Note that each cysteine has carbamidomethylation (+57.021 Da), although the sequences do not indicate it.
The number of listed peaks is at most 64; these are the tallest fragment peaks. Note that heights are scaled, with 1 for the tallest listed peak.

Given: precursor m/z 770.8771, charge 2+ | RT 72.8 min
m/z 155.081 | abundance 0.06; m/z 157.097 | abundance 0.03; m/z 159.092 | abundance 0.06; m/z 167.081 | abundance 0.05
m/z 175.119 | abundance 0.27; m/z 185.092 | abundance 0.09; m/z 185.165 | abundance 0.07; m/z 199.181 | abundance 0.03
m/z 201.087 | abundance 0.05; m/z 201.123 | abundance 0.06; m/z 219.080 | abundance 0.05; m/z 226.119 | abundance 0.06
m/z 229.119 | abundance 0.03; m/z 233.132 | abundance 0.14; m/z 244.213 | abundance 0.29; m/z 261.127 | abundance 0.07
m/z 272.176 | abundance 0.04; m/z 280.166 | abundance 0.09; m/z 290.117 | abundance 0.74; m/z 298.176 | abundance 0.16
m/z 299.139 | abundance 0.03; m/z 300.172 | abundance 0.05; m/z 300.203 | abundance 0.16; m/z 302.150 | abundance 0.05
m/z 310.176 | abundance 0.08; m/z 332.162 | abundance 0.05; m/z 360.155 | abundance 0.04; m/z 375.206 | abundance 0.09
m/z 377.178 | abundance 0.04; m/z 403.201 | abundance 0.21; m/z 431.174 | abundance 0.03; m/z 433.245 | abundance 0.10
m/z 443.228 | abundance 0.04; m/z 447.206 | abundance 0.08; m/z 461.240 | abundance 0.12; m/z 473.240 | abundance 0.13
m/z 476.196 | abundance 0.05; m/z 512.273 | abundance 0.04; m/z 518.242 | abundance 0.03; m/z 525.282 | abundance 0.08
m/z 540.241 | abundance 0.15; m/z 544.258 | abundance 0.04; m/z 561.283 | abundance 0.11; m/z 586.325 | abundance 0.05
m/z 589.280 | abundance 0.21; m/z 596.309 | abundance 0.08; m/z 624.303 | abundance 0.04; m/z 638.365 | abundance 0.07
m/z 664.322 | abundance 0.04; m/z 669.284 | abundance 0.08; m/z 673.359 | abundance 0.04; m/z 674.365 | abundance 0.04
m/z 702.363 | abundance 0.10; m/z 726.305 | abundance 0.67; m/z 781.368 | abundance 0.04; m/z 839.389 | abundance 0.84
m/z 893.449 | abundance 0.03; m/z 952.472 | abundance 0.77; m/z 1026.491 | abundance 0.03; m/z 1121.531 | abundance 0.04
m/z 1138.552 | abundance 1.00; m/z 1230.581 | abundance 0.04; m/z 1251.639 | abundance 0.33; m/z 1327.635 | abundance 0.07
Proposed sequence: AAM[Oxidation]IWIIGEYSDR (confident, 99%)
Modified residues: oxidation on M3
Chemical formula: C69H105N17O21S
Precursor mass error: +0.3 ppm
Matched intensity: 73%
Backbone bonds with an ion: 9 of 12
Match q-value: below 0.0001
Protein's organism: Entamoeba histolytica
Residues whose order the peaks leave open: A1-M3, S11-D12
Assignments: W immonium = 159.092, y1 = 175.119, internal AM[Oxidation] = 219.080, b3-CH4SO = 226.119, internal M[Oxidation]I-CO = 233.132, internal M[Oxidation]I = 261.127, internal IW-CO = 272.176, b3 = 290.117, internal IW = 300.172, internal AM[Oxidation]I = 332.162, y3-NH3 = 360.155, a4 = 375.206, y3 = 377.178, b4 = 403.201, internal M[Oxidation]IW = 447.206, internal AM[Oxidation]IW = 518.242, b5-CH4SO = 525.282, y4 = 540.241, a5 = 561.283, b5 = 589.280, b6-CH4SO = 638.365, y5 = 669.284, a6 = 674.365, b6 = 702.363, y6 = 726.305, y7 = 839.389, y8 = 952.472, y9-NH3 = 1121.531, y9 = 1138.552, y10 = 1251.639

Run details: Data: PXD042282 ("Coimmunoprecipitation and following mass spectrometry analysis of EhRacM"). The sample analysed here came from Entamoeba histolytica HM-1:IMSS. Experimental condition: strain: HM-1:IMSS; material: trophozoites; genotype: empty vector (pEhEx-HA mock); treatment: DSP crosslinking; medium: BIS medium; extract: anti-HA co-immunoprecipitation eluate. The protease used was trypsin. Analysis was carried out on Orbitrap Fusion Lumos.